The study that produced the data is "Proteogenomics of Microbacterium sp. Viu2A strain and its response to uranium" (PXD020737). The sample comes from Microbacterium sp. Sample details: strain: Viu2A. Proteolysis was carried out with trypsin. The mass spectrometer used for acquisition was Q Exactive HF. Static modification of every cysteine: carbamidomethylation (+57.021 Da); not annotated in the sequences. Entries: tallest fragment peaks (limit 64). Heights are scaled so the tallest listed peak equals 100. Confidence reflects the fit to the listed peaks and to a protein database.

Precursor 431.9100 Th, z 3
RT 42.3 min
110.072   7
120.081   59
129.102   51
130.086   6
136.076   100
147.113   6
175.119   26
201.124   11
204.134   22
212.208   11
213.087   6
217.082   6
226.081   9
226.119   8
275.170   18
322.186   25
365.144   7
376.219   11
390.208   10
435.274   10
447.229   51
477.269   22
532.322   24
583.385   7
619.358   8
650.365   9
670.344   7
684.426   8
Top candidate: KIIIDTYGGASR
Chance of being right: 0.90
Alternative assignments: n/a
Theoretical neutral mass: 1292.7089 Da; Matched intensity: 37%; Backbone bonds with an ion: 5 of 11; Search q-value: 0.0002
Identified fragments:
y1 +R	175.119
y4 +GAS	390.208
y5 +G	447.229
b5	583.385
b6 +T	684.426
imm Y	136.076